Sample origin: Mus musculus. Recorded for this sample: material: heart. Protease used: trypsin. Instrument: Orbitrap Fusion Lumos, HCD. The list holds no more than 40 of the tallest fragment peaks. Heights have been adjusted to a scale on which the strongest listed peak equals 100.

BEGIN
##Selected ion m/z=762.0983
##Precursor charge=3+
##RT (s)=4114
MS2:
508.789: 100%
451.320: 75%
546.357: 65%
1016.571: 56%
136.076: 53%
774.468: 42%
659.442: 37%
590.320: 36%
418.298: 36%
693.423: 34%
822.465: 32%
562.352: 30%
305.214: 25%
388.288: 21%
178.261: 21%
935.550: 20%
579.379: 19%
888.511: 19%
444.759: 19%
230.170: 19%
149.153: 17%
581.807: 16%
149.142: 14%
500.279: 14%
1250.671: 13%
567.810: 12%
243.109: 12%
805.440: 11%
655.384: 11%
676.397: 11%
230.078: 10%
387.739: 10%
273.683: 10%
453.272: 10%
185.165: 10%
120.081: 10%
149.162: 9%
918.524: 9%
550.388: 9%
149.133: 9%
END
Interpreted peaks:
451.32: y1 +K[TMTpro]
579.38: y2 +Q
693.42: y3 +N
822.47: y4 +E
935.55: y5 +L
418.30: b1 +[TMTpro]-L
546.36: b2 +Q
659.44: b3 +L
774.47: b4 +D
888.51: b5 +N
1016.57: b6 +Q
1250.67: b8 +YA
562.35: y2-NH3
676.40: y3-NH3
805.44: y4-NH3
918.52: y5-NH3
230.08: DN internal
243.11: NQ internal
136.08: imm(Y)
305.21: intact tag
Candidate: [TMTpro]-LQLDNQYAVLENQK[TMTpro] 99%
Calculated mass: 2283.2720 Da; Precursor error: +0.5 ppm; Share of listed intensity explained: 62%; Cleavages seen: 12 of 13; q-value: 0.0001; Protein: Protein CDV3 (Cdv3, Q4VAA2); Protein positions: 261-274; Protein's organism: Mus musculus